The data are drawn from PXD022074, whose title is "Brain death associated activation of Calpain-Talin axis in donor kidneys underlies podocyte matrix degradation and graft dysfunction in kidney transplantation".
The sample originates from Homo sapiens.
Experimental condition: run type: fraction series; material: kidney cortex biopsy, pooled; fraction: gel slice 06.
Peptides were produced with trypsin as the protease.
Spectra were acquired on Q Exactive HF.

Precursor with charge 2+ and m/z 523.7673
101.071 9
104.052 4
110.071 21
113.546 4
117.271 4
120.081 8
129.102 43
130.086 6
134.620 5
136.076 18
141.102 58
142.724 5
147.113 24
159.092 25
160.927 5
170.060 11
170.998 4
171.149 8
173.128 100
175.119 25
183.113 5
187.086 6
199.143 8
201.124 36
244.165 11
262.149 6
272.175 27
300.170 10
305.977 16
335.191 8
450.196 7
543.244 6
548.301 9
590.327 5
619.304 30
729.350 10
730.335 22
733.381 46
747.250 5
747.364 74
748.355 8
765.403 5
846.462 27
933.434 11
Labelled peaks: 175.119 y1 | 262.149 y2 | 619.304 y5 | 747.364 y6 | 933.434 y7 | 300.170 b2 | 729.350 y6-18 | 730.335 y6-17 | 272.175 a2 | 101.071 imm. Q | 159.092 imm. W
Putative peptide: IWQEEVSR (high)
Elemental formula: C46H71N13O15; Share of listed intensity explained: 32%; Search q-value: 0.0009; Protein: WASH complex subunit 5 (WASHC5, Q12768); Position in protein: 769-776; Neutral mass: 1045.520 Da; Stretches of unproven order: E4-V6